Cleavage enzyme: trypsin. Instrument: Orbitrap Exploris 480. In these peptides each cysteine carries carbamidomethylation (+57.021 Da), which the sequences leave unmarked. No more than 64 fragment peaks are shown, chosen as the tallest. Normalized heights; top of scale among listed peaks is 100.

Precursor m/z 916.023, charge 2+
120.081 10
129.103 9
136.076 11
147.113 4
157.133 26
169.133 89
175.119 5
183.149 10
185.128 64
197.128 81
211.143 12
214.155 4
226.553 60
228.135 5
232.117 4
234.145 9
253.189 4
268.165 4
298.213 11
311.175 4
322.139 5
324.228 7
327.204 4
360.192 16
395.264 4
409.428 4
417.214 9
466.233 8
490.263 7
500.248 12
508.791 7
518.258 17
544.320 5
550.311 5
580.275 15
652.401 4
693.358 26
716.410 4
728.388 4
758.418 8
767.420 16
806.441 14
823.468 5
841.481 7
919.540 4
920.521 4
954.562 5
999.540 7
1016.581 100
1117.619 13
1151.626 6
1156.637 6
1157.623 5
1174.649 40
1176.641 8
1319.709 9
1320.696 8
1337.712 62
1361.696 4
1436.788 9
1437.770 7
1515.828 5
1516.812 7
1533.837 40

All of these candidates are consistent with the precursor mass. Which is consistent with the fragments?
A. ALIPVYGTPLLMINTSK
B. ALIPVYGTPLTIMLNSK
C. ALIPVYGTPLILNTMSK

Option C. The number of matched b and y ions is 16 for A, 15 for B and 18 for C.

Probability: 0.99
What each peak is: y9+ at 1016.581, int PV-CO at 169.133, int PV at 197.128, b2+ at 185.128, y12+ at 1337.712, y14+ at 1533.837, y11+ at 1174.649, y6+ at 693.358, a2+ at 157.133, int PVYGT at 518.258, int PVY at 360.192, y14++ at 767.420, y5+ at 580.275, y7+ at 806.441, y10+ at 1117.619, int IP at 211.143, Y immonium at 136.076, b3+ at 298.213, int IP-CO at 183.149, int PVYG at 417.214, y13+ at 1436.788, y1-H2O+ at 129.103, y12-H2O+ at 1319.709, y2+ at 234.145, y14-H2O++ at 758.418, y12-NH3+ at 1320.696, y4+ at 466.233, y9-NH3+ at 999.540, y9++ at 508.791, int LIP at 324.228, y14-NH3+ at 1516.812, y11-H2O+ at 1156.637, y10-H2O++ at 550.311, int LN at 228.135, y11-NH3+ at 1157.623, int YGT at 322.139, y14-H2O+ at 1515.828, b4+ at 395.264, y8+ at 919.540, int PLILNT at 652.401, y1+ at 147.113